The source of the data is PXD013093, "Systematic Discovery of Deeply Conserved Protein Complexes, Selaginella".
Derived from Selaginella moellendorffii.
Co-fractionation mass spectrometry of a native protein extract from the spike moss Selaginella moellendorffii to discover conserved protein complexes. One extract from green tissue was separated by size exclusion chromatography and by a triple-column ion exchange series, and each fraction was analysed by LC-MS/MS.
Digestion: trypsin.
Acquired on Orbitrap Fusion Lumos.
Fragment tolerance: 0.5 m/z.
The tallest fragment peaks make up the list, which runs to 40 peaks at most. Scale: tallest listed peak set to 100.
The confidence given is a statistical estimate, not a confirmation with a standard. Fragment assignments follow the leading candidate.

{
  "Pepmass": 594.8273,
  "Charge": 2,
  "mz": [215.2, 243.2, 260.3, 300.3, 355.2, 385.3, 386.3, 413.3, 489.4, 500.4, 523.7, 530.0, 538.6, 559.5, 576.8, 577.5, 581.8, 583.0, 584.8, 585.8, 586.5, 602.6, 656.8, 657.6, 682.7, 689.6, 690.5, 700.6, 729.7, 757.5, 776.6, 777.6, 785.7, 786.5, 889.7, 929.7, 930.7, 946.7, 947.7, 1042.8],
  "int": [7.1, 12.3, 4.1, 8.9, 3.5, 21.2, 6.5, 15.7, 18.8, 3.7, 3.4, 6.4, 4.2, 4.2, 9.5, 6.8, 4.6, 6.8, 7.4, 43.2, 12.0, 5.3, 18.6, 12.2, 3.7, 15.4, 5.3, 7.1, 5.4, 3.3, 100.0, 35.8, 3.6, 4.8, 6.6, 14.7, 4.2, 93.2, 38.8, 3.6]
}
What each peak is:
260.3: y2 +LK
489.4: y5 +GGD
602.6: y6 +L
689.6: y7 +S
776.6: y8 +S
889.7: y9 +I
946.7: y10 +G
538.6: y11^2 +E
243.2: b2 +LE
300.3: b3 +G
413.3: b4 +I
500.4: b5 +S
700.6: b7 +SL
757.5: b8 +G
1042.8: b11 +GDL
682.7: b7-H2O
215.2: a2
385.3: a4
559.5: a6
786.5: a9
929.7: b10 or y10-NH3
585.8: precursor-H2O^2
690.5: y7 M+1
777.6: y8 M+1
947.7: y10 M+1
Peptide matches:
1) LEGISSLGGDLK - very strong
Modified residues: none
Formula: C51H89N13O19
Monoisotopic mass: 1187.6398 Da
Bonds covered: 10 of 11
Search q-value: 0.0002
Residues the ladder does not order: G9-D10